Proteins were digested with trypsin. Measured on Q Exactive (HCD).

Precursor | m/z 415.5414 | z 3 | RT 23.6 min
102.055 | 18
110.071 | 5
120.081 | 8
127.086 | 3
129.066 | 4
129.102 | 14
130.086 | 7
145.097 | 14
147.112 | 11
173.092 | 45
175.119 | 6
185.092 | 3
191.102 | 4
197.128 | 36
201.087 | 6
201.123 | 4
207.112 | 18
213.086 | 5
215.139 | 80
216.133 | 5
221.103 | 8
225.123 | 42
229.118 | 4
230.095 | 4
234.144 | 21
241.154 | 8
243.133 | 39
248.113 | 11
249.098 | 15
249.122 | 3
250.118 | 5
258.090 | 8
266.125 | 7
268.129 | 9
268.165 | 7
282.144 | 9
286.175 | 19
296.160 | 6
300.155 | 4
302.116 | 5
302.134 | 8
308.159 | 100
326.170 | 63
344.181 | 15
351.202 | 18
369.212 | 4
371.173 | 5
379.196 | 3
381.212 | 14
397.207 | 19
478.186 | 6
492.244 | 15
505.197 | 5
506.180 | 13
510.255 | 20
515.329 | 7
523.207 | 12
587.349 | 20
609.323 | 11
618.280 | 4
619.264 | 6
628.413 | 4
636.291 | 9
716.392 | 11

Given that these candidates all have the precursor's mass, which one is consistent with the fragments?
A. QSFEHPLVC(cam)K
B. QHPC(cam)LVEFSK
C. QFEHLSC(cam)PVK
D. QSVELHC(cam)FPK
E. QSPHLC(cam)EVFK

The peptide is QHPC(cam)LVEFSK (B). b and y ions matched to peaks: 1 for A, 8 for B, 1 for C, 1 for D and 2 for E.

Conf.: 99%
Peak labels:
102.06	Imm-E
110.07	Imm-H
120.08	Imm-F
129.10	y1-H2O
130.09	y1-NH3
147.11	y1
216.13	y2-H2O
234.14	y2
248.11	b2-H2O
249.10	b2-NH3
266.13	b2
296.16	y5-H2O++
371.17	int PC(cam)L
381.21	y3
492.24	y4-H2O
505.20	b4-H2O
506.18	b4-NH3
510.26	y4
523.21	b4
609.32	y5
618.28	b5-H2O
619.26	b5-NH3
636.29	b5